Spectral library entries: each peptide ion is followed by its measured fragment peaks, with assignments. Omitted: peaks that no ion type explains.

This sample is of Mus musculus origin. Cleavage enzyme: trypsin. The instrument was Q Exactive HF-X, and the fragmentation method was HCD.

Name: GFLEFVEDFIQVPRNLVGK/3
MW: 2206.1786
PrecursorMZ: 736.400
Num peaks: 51
177.10 64 a2
186.12 11 y2-H2O
197.13 6 internal VP
200.14 8 internal QV-CO
201.12 8 internal VE-CO
204.13 28 y2
205.10 52 b2
215.14 20 internal LE-CO
219.15 18 internal FV-CO
228.13 10 internal QV
229.12 9 internal VE
233.17 9 internal FL-CO
242.15 7 internal IQ
243.13 35 internal LE
245.08 9 internal ED
247.15 9 internal FV
249.12 10 internal EF-CO
261.16 6 internal FL
277.12 11 internal EF
303.20 9 y3
318.18 30 b3
341.22 5 internal IQV
344.14 11 internal VED
358.17 6 internal EFV-H2O
376.18 11 internal EFV
390.20 13 internal FLE
392.15 15 internal EDF
419.23 6 a4
447.22 12 b4
491.21 13 internal FVED
505.23 7 internal EFVE
505.81 5 y9 2+
562.35 7 y10 2+
580.35 5 internal PRNLV
635.89 17 y11 2+
693.40 18 y12 2+
748.91 5 y13-H2O 2+
757.92 45 y13 2+
766.45 7 y7-NH3
783.48 100 y7
807.46 36 y14 2+
880.99 40 y15 2+
882.55 35 y8
936.50 10 y16-H2O 2+
945.51 23 y16 2+
993.59 10 y9-NH3
1010.61 57 y9
1123.70 25 y10
1270.76 11 y11
1385.78 13 y12
1514.83 15 y13
Estimated confidence: almost certain, 99%

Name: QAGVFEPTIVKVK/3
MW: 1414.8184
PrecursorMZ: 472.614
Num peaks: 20
102.06 24 immonium E
120.08 100 immonium F
129.10 80 y1-H2O
130.09 13 y1-NH3
147.11 15 y1
172.11 9 a2
200.10 8 b2
228.13 13 internal AGV
228.17 13 y2-H2O
246.18 10 y2
338.18 20 b4-H2O
339.17 10 b4-NH3
356.19 12 b4
392.77 31 y7 2+
411.26 7 internal PTIV
485.25 20 b5-H2O
503.26 11 b5
586.43 18 y5
687.47 21 y6
784.52 28 y7
Estimated confidence: almost certain, 99%

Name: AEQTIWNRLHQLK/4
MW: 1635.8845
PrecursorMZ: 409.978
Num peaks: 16
129.10 45 y1-H2O
130.09 24 y1-NH3
147.11 48 y1
159.09 39 immonium W
173.09 62 a2
201.09 23 b2
260.20 17 y2
371.23 13 y3-NH3
388.26 6 y3
403.24 7 y9 3+
412.18 5 b4-H2O
454.78 28 y7 2+
539.31 16 y8-NH3 2+
547.82 100 y8 2+
654.88 19 y10 2+
655.38 19 y10 2+ iso1
Estimated confidence: almost certain, 99%